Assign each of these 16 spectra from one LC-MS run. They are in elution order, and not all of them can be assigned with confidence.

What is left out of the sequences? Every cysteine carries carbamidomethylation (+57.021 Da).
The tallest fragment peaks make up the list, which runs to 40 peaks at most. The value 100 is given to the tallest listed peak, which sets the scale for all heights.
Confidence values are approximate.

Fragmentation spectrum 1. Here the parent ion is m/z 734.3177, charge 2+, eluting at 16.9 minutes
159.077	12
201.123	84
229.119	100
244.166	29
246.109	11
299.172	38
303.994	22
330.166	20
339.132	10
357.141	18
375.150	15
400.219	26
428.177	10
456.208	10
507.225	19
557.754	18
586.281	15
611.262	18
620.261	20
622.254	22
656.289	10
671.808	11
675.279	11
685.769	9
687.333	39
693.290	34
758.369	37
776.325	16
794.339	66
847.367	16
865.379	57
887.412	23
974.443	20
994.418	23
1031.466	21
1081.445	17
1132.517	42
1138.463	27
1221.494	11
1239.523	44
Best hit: VETGSEATADSCP(ox)K (confidence 40%)
Measured neutral mass: 1466.621 Da
Identified fragments:
  229.119 b2
  201.123 a2
  794.339 y7
  865.379 y8
  1239.523 y12
  693.290 y6
  1138.463 y11
  994.418 y9
  622.254 y5
  330.166 b3
  620.261 y12 2+
  507.225 y4
  611.262 y12-H2O 2+
  1081.445 y10
  847.367 y8-H2O
  776.325 y7-H2O
  375.150 int ETGS
  159.077 int TG
  675.279 y6-H2O
  246.109 int TGS
  1221.494 y12-H2O
  456.208 b5-H2O
  656.289 b7-H2O

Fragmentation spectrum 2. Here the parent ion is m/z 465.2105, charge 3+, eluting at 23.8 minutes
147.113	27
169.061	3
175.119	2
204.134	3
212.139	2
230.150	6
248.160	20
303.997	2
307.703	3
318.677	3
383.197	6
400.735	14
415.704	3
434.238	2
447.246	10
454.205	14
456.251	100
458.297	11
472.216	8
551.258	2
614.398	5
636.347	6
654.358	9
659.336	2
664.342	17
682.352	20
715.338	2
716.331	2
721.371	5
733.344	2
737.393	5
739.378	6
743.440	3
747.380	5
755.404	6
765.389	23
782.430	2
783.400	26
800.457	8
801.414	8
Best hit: SGQVCFSTQDHK (confidence 35%)
Measured neutral mass: 1392.610 Da
Identified fragments:
  147.113 y1
  715.338 y6

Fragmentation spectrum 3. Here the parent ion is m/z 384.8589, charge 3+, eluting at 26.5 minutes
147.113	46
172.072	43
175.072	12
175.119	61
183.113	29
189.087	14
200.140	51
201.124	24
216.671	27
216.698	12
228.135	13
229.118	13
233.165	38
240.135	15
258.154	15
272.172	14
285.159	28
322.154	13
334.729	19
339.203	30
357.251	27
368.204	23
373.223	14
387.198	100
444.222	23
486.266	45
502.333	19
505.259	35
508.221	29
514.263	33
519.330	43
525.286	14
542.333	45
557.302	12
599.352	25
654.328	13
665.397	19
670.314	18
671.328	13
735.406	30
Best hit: unidentified
Measured neutral mass: 1151.555 Da

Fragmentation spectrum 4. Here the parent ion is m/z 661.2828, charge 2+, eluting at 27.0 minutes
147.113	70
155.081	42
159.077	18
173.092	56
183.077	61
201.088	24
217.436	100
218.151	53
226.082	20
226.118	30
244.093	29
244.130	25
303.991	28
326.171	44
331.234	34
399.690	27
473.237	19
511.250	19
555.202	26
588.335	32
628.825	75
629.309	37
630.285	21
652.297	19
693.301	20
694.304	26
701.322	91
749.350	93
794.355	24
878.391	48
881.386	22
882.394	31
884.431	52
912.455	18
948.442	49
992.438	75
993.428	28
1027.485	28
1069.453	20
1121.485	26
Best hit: EAENECEQ(deam)LAK (confidence 95%)
Chemical formula: C52H84N14O24S; Precursor mass error: +0.5 ppm; Measured neutral mass: 1320.551 Da
Identified fragments:
  749.350 y6
  992.438 y8
  147.113 y1
  183.077 b2-H2O
  173.092 a2
  218.151 y2
  878.391 y7
  331.234 y3
  555.202 b5-H2O
  1121.485 y9
  201.088 b2

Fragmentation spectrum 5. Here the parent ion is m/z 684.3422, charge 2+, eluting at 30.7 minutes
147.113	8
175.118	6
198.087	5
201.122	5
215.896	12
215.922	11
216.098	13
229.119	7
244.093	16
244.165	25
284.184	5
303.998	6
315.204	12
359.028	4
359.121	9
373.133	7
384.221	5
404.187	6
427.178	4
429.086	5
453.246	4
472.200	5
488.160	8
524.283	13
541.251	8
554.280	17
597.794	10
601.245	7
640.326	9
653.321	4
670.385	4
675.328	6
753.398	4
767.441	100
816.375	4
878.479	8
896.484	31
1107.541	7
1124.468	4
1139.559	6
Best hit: LDN(deam)QEPGGQIAPK (confidence 55%); else LDNQ(deam)EPGGQIAPK (confidence 40%)
The peaks do not settle the modification site.
Measured neutral mass: 1366.670 Da
Identified fragments for the first candidate:
  767.441 y8
  896.484 y9
  244.165 y2
  244.093 int N(deam)Q
  216.098 int N(deam)Q-CO
  524.283 int PGGQIA
  315.204 y3
  359.121 int DN(deam)Q
  488.160 int DN(deam)QE
  147.113 y1
  878.479 y9-H2O
  229.119 b2
  373.133 int N(deam)QE
  601.245 b5
  675.328 precursor-H2O 2+
  1139.559 y11
  201.122 a2
  384.221 y8 2+
  472.200 b4
  670.385 y7
  453.246 int PGGQI

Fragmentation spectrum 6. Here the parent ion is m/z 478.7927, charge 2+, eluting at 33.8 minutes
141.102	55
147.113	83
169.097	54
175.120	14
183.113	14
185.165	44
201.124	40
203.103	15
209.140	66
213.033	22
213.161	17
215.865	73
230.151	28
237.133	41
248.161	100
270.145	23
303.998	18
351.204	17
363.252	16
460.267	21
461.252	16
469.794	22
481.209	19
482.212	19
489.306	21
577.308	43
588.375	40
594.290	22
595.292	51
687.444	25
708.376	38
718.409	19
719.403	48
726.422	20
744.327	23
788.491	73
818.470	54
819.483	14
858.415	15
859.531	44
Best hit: PATVVLQTK (confidence 99%)
Chemical formula: C43H77N11O13; Precursor mass error: +0.6 ppm; Measured neutral mass: 955.571 Da
Identified fragments:
  248.161 y2
  147.113 y1
  788.491 y7
  141.102 a2
  169.097 b2
  185.165 int VL-CO
  859.531 y8
  588.375 y5
  201.124 int TV
  230.151 y2-H2O
  687.444 y6
  270.145 b3
  469.794 precursor-H2O 2+
  489.306 y4
  213.161 int VL
  351.204 b4-H2O
  183.113 int TV-H2O

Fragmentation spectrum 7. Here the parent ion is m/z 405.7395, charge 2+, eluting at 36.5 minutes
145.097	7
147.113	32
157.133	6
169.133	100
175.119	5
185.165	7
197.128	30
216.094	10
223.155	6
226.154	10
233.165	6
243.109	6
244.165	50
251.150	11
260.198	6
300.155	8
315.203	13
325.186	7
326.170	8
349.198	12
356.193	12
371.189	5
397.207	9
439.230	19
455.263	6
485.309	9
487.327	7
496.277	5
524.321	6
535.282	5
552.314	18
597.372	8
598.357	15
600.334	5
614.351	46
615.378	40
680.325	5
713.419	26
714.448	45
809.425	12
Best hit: PVEAVAPK (confidence 99%)
Chemical formula: C37H63N9O11; Precursor mass error: -0.3 ppm; Measured neutral mass: 809.464 Da; Cleavage: one end was not made by the enzyme
Identified fragments:
  169.133 a2
  244.165 y2
  614.351 y6
  147.113 y1
  197.128 b2
  713.419 y7
  315.203 y3
  226.154 y2-H2O
  397.207 b4
  485.309 y5
  300.155 int VEA
  326.170 b3
  371.189 int EAVA
  496.277 b5

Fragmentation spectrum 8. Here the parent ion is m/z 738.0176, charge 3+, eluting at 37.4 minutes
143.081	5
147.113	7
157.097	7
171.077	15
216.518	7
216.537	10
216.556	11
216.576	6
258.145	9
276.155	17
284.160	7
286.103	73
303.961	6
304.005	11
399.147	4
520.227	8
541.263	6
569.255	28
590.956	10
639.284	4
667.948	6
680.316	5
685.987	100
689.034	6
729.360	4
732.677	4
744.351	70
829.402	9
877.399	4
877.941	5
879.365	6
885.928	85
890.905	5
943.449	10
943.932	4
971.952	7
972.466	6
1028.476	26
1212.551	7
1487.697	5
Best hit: GVP(ox)GDP(ox)GLP(ox)GRPGTTIGDEDEK (confidence 20%); else GVP(ox)GDP(ox)GLPGRP(ox)GTTIGDEDEK (confidence 20%)
The peaks do not settle the modification site.
Measured neutral mass: 2211.031 Da
Identified fragments for the first candidate:
  685.987 y20 3+
  885.928 y17 2+
  286.103 int P(ox)GD
  744.351 y14 2+
  569.255 int P(ox)GDP(ox)GL
  1028.476 y20 2+
  276.155 y2
  171.077 int P(ox)G
  943.449 y18 2+
  829.402 y16 2+
  258.145 y2-H2O
  520.227 y4
  147.113 y1
  284.160 int P(ox)GL
  157.097 b2
  971.952 y19 2+
  143.081 int P(ox)G-CO
  1487.697 y14
  877.399 b10-H2O

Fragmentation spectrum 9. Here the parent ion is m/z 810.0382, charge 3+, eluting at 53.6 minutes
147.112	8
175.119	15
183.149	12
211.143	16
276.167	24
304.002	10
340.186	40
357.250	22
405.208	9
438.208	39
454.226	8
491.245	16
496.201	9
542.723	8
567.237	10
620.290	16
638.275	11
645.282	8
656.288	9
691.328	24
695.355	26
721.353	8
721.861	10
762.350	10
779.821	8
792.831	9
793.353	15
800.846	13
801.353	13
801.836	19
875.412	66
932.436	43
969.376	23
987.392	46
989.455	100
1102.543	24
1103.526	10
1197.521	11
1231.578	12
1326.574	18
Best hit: ETGPEAADSEPLELGGP(ox)AAESEQK (confidence 75%)
Measured neutral mass: 2427.093 Da
Identified fragments:
  989.455 y10
  875.412 y8
  987.392 b10
  932.436 y9
  340.186 int EPL
  438.208 y8 2+
  691.328 y6
  1102.543 y11
  969.376 b10-H2O
  1326.574 b13
  491.245 y4
  620.290 y5
  211.143 int PL
  183.149 int PL-CO
  1231.578 y12
  1197.521 b12
  638.275 b7-H2O
  567.237 b6-H2O
  721.861 y14 2+ 13C
  656.288 b7
  496.201 b5-H2O
  721.353 y14 2+
  147.112 y1

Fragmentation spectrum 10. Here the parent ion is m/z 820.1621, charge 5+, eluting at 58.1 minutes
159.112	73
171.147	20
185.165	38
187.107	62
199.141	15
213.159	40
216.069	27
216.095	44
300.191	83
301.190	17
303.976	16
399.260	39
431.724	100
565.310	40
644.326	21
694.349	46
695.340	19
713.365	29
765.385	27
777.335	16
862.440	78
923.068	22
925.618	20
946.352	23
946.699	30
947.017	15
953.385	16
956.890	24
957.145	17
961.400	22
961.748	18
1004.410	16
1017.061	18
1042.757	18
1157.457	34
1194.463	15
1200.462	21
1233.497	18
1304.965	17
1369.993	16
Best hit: SVIVVEDDN(deam)DEDGDDLLHHHHGSHAGSSSGDPAEYNLR (confidence 35%); else SVIVVEDDNDEDGDDLLHHHHGSHAGSSSGDPAEYNLR picked at isotope +1 (confidence 5%)
The extra dalton could be deamidation or an isotope peak.
Measured neutral mass: 4095.774 Da
Identified fragments for the first candidate:
  431.724 y7 2+
  300.191 b3
  862.440 y7
  159.112 a2
  187.107 b2
  694.349 y5
  216.095 int AGS
  213.159 int VI
  565.310 y4
  399.260 b4
  185.165 int VI-CO
  765.385 y6
  1233.497 y34 3+

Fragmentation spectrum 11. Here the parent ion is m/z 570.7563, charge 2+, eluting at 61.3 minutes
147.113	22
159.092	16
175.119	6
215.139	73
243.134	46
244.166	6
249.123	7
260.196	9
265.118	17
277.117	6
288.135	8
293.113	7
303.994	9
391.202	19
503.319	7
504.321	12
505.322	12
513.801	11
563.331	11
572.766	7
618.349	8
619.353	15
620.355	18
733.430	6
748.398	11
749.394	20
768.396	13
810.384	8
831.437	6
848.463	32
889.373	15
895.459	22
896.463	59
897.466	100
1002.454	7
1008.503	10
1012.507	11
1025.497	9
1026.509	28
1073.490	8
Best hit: unassigned
Measured neutral mass: 1139.498 Da

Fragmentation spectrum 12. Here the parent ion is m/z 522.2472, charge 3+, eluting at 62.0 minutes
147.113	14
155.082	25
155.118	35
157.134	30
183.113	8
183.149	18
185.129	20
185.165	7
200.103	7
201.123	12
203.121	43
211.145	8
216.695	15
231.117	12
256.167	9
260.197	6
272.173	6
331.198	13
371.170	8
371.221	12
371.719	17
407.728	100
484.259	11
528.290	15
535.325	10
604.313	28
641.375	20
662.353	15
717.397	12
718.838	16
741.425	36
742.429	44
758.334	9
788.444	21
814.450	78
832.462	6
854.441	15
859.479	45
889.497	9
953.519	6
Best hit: GACAN(deam)HVSTMAGFLK (confidence 75%)
Measured neutral mass: 1563.720 Da
Identified fragments:
  718.838 y13 2+
  854.441 y8
  147.113 y1
  535.325 y5
  260.197 y2
  953.519 y9

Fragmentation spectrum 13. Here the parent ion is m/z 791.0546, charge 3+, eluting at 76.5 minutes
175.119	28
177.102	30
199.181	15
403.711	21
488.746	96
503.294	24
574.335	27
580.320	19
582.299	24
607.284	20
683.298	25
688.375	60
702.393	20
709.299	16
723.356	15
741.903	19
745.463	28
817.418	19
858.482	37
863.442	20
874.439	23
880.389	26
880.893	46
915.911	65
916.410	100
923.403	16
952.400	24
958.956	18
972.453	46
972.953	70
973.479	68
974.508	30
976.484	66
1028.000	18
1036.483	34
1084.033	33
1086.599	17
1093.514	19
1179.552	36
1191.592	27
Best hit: GFP(ox)GLEGHPGLP(ox)GFP(ox)GPEGPPGPR (confidence 10%); else GFP(ox)GLEGHP(ox)GLPGFP(ox)GPEGPPGPR (confidence 10%); else GFPGLEGHP(ox)GLP(ox)GFP(ox)GPEGPPGPR (confidence 10%)
The peaks do not settle the modification site.
Measured neutral mass: 2370.142 Da
Identified fragments for the first candidate:
  488.746 y10 2+
  976.484 y10
  1084.033 y22 2+
  177.102 a2
  175.119 y1
  403.711 y8 2+
  607.284 int P(ox)GLEGH
  863.442 y9
  580.320 y6
  723.356 y15-H2O 2+

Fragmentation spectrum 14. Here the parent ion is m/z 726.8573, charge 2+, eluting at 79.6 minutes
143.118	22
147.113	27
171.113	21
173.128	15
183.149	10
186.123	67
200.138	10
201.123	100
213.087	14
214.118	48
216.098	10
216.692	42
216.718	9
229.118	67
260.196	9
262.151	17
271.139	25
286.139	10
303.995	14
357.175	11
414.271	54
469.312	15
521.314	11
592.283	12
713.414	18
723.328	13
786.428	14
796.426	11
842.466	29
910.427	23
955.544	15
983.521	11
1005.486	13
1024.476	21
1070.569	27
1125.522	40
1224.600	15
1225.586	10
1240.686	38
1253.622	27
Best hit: DIVTNCEVFN(deam)LK (confidence 40%); else DIVTN(deam)CEVFNLK (confidence 30%)
The peaks do not settle the modification site.
Measured neutral mass: 1451.700 Da
Identified fragments for the first candidate:
  201.123 a2
  229.118 b2
  1125.522 y9
  147.113 y1
  910.427 y7
  1024.476 y8
  1224.600 y10
  260.196 y2

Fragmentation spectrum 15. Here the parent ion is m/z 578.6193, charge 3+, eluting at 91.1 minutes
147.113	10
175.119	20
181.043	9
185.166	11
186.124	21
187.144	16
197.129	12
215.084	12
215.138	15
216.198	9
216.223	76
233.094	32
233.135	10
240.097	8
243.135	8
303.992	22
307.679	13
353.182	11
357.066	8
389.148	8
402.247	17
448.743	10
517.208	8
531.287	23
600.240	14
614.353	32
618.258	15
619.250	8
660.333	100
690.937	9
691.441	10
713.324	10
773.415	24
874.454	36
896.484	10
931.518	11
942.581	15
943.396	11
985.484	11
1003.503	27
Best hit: CVQ(deam)QTIETIEENIR (confidence 90%); else CVQQ(deam)TIETIEENIR (confidence 5%)
The peaks do not settle the modification site.
Chemical formula: C71H120N20O28S; Precursor mass error: +3.4 ppm; Measured neutral mass: 1732.836 Da
Identified fragments for the first candidate:
  660.333 y5
  874.454 y7
  1003.503 y8
  773.415 y6
  531.287 y4
  175.119 y1
  402.247 y3
  187.144 int TI-CO
  618.258 b5
  215.138 int TI
  600.240 b5-H2O
  197.129 int TI-H2O
  985.484 y8-H2O
  713.324 b6-H2O
  243.135 int IE
  389.148 b3
  517.208 b4

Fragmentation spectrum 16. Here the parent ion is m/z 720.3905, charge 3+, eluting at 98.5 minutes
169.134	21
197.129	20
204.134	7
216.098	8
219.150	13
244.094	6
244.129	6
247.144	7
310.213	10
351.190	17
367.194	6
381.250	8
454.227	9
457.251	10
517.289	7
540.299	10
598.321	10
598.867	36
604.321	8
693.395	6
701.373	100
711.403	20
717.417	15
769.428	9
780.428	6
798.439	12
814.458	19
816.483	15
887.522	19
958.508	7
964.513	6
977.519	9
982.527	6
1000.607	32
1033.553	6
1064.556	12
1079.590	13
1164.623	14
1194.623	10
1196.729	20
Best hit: PTGTQLISPSLSYLPFGAGPR (confidence 99%)
Chemical formula: C99H155N25O29; Precursor mass error: +3.4 ppm; Measured neutral mass: 2158.150 Da; Cleavage: one end was not made by the enzyme
Identified fragments:
  701.373 y7
  711.403 b7
  814.458 y8
  351.190 y7 2+
  1164.623 b12-H2O
  1064.556 y10
  798.439 b8
  598.321 b6
  457.251 y5
  977.519 y9
  604.321 y6
  982.527 b10
  693.395 b7-H2O
  964.513 b10-H2O
  780.428 b8-H2O

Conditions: The origin of the sample is Bos taurus. Sample conditions: material: testes parenchyma. Protein digestion was performed with trypsin. Tandem mass spectra were obtained on Q Exactive by means of HCD fragmentation.